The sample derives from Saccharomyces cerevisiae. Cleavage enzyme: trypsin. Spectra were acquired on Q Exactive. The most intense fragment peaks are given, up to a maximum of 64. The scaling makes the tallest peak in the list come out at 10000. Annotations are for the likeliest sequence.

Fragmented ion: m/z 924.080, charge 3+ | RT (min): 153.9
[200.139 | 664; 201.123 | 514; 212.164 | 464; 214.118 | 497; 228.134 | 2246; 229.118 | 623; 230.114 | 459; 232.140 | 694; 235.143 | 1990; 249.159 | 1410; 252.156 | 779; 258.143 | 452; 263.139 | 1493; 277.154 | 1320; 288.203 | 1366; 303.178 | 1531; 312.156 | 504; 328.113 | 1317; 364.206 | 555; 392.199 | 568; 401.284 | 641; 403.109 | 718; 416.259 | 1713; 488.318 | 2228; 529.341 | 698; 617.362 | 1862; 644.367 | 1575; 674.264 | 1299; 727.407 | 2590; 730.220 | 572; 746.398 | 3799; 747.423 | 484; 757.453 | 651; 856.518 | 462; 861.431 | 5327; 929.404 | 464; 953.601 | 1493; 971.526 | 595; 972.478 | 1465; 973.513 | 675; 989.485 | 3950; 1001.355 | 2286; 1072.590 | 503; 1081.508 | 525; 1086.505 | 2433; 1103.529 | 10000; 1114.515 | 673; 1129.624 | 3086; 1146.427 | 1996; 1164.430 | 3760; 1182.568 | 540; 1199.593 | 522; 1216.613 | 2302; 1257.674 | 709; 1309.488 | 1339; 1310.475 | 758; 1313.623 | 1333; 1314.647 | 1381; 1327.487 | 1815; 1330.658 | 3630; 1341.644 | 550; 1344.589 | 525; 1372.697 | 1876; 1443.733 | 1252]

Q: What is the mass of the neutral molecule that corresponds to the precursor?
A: With 1.00728 as the proton mass, (m/z − 1.00728) × 3 = 2769.218 Da.

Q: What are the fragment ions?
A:
ion	m/z
y2 +LR	288.203
y3 +L	401.284
y4 +S	488.318
y5 +E	617.362
y6 +E	746.398
y7 +D	861.431
y8 +Q	989.485
y9 +N	1103.529
y10 +L	1216.613
y11 +N	1330.658
y12 +L	1443.733
b7	674.264
b10 +PDD	1001.355
b11 +Y	1164.430
b12 +Y	1327.487
y9-NH3	1086.505
y10-NH3	1199.593
y11-NH3	1313.623
b11-H2O	1146.427
b12-H2O	1309.488
b12-NH3	1310.475
internal LN-CO	200.139
internal SL	201.123
internal LN	228.134
internal LN(+0.98)	229.118
internal YL-CO	249.159
internal YL	277.154
internal DDP	328.113
internal N(+0.98)GDD	403.109

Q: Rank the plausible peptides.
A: TGLN(+0.98)GDDPDDYYLNLNQDEESLLR
Chance of being right: 85%
Close rivals: something else 15%

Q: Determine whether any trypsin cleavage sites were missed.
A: The peptide contains none.